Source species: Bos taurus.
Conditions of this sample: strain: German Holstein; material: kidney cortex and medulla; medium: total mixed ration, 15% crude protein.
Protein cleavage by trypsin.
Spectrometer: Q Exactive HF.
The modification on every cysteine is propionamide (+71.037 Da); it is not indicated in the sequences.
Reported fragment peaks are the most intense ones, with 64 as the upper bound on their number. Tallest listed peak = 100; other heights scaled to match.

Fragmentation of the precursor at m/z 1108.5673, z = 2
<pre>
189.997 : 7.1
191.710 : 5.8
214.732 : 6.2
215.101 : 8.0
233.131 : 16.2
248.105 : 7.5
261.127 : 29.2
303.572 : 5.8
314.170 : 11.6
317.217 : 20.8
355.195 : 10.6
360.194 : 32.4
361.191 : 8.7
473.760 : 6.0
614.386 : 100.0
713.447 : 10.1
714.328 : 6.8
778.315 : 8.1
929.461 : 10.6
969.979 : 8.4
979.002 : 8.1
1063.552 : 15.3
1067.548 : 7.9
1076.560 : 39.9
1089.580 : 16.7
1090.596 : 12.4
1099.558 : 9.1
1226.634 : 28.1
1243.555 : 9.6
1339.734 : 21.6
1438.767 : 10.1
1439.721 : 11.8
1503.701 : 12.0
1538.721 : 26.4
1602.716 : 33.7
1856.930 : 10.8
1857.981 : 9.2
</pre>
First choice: M(ox)LVSSEDVLHSW(diox)AVPSLGLK
Match probability: 40%
Could also be: none of these (prob. 60%)
Measured neutral mass: 2215.120 Da
Peak identities:
mz,ion
614.39,y6
1076.56,prec-CH4SO++
1602.72,b14
360.19,b3
261.13,b2
1226.63,y11
1339.73,y12
317.22,y3
1089.58,y10
233.13,a2
1503.70,b13
1856.93,y17
355.20,int. AVPS
713.45,y7
1099.56,prec-H2O++
969.98,b18-H2O++
778.32,b7
215.10,int. DV
714.33,b7-CH4SO